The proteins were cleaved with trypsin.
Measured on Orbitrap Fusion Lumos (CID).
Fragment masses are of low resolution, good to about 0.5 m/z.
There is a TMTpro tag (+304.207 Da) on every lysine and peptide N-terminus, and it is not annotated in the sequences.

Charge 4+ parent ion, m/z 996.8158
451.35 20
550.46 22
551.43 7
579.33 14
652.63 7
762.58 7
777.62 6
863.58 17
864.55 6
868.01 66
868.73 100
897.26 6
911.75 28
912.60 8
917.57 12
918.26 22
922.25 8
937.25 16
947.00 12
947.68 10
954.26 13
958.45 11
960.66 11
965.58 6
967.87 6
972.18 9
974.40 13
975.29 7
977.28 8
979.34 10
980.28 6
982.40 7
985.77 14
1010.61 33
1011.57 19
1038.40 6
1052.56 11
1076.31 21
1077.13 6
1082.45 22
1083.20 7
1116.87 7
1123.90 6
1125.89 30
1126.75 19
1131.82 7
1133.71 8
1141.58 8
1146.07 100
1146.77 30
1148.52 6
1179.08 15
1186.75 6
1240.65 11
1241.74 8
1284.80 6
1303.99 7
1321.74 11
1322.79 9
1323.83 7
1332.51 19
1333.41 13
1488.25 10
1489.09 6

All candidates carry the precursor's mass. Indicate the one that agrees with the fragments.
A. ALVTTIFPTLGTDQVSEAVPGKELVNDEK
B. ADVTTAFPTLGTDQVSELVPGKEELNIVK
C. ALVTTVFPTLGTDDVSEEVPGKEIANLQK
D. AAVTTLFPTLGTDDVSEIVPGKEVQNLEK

Option B. Matched ions (b and y): 8 for A, 17 for B, 6 for C and 6 for D.

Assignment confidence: secure, 99%
Fragment annotation: y1 at 451.35, y2 at 550.46, y4 at 777.62, y10^2 at 868.01, y11^2 at 917.57, y12^2 at 974.40, y14^2 at 1082.45, y18^2 at 1303.99, y19^2 at 1332.51, y22^2 at 1488.25, b6 at 863.58, b7 at 1010.61, b10 at 1321.74, b15^2 at 911.75, b18^2 at 1076.31, b19^2 at 1125.89, y16-H2O^2 at 1186.75, b19-H2O^2 at 1116.87, y2 iso1 at 551.43, b6 iso1 at 864.55, b7 iso1 at 1011.57, b10 iso1 at 1322.79